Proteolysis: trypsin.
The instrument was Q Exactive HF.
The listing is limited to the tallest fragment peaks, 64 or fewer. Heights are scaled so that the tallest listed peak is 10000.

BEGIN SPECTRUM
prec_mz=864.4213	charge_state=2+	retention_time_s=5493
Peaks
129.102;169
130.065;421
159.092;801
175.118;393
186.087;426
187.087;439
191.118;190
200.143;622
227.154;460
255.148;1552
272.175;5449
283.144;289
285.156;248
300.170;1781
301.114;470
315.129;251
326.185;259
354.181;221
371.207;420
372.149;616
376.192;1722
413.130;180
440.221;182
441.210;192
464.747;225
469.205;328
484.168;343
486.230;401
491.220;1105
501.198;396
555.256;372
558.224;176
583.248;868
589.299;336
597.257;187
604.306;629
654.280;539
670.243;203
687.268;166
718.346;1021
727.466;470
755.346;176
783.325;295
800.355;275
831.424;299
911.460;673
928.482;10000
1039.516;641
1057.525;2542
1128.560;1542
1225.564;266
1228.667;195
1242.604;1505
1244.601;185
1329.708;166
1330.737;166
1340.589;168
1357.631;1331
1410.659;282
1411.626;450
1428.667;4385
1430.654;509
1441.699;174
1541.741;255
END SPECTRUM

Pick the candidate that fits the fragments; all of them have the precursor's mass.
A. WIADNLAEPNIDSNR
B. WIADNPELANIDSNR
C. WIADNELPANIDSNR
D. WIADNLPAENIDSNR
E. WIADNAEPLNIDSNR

Pick E, WIADNAEPLNIDSNR. Totals of matched b and y ions: 13 for A, 13 for B, 13 for C, 13 for D and 18 for E.

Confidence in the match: high, 99%
What each peak is:
imm W: 159.092
y1: 175.118
internal-NA: 186.087
a2: 272.175
b2: 300.170
internal-ADN: 301.114
internal-NAE: 315.129
b3: 371.207
internal-ADNA: 372.149
y3: 376.192
y8++: 464.747
b4: 486.230
y4: 491.220
b5-NH3: 583.248
y5: 604.306
b6-NH3: 654.280
y6: 718.346
b7-NH3: 783.325
b7: 800.355
y7: 831.424
y8-NH3: 911.460
y8: 928.482
y9-H2O: 1039.516
y9: 1057.525
y10: 1128.560
y11: 1242.604
y12: 1357.631
y13-H2O: 1410.659
y13: 1428.667
y14: 1541.741